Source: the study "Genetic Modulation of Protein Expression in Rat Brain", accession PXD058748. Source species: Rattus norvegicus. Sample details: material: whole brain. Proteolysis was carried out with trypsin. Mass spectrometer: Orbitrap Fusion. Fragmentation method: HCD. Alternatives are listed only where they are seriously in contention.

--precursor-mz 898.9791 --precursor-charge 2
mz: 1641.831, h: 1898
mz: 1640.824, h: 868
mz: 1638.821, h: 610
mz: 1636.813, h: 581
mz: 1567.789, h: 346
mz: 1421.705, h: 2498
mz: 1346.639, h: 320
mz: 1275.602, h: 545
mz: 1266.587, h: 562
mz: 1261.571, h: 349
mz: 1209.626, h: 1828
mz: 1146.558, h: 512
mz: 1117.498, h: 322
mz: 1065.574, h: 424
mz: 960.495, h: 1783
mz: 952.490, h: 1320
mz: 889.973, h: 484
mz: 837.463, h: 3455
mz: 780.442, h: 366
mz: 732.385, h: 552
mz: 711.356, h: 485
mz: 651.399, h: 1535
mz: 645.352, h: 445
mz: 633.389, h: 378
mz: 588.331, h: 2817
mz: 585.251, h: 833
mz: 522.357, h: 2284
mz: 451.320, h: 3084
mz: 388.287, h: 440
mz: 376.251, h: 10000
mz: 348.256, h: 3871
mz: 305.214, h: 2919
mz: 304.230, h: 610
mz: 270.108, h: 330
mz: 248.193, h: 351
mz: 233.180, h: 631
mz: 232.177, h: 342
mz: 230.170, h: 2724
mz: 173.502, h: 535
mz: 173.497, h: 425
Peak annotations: {"451.320": "y1", "522.357": "y2", "651.399": "y3", "780.442": "y4", "837.463": "y5", "952.490": "y6", "1065.574": "y7", "1209.626": "y9", "1421.705": "y11", "711.356": "y11 2+", "376.251": "b1", "588.331": "b3", "645.352": "b4", "732.385": "b5", "960.495": "b7", "1146.558": "b9", "1275.602": "b10", "1346.639": "b11", "633.389": "y3-H2O", "348.256": "a1", "889.973": "parent-H2O 2+", "270.108": "PDG internal", "585.251": "PDGSLD internal", "305.214": "intact tag"}
Suggested sequence: (+304.21)-APDGSLDGEEAK(+304.21) (confidence 0.99)
Modified residues: a TMTpro tag on the N-terminus and a TMTpro tag on K12
Backbone bonds with an ion: 10 of 11
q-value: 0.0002
From protein: Chloride intracellular channel protein 6 (Clic6, Q811Q2)
Position in protein: 317-328
Organism: Rattus norvegicus
Precursor neutral mass: 1795.944 Da
Order not fixed by the main ion series: P2-D3